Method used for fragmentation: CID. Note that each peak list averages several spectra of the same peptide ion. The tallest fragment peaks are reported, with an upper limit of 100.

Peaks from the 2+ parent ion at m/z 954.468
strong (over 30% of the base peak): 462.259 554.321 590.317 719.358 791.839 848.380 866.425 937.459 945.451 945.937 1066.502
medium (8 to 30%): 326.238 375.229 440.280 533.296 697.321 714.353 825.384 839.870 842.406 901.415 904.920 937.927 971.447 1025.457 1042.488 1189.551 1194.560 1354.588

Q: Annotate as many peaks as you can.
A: 945.94 prec-NH3^2+; 590.32 y_6; 848.38 y_15^2+; 719.36 y_7; 866.43 y_8; 937.46 y_9; 462.26 y_4; 791.84 y_14^2+; 1066.50 y_10; 554.32 b_5; 945.45 prec-H2O^2+; 714.35 b_6; 375.23 y_3; 1194.56 y_11; 440.28 b_4; 971.45 b_8; 1042.49 b_9; 697.32 b_6-NH3; 842.41 b_7; 533.30 y_5; 904.92 y_16^2+; 839.87 y_15-NH3^2+; 825.38 b_7-NH3; 1189.55 b_10; 1025.46 b_9-NH3; 1354.59 y_12; 326.24 b_3

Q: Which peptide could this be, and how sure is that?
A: VLLNNC(cam)QEAFEGASSLR [99%]

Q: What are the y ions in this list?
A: y3, y4, y5, y6, y7, y8, y9, y10, y11, y12, y14, y15 and y16.

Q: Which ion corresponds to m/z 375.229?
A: m/z 375.229 represents y_3, namely the last 3 residues (SLR), charge 1+.

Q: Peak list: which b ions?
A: b3, b4, b5, b6, b7, b8, b9 and b10.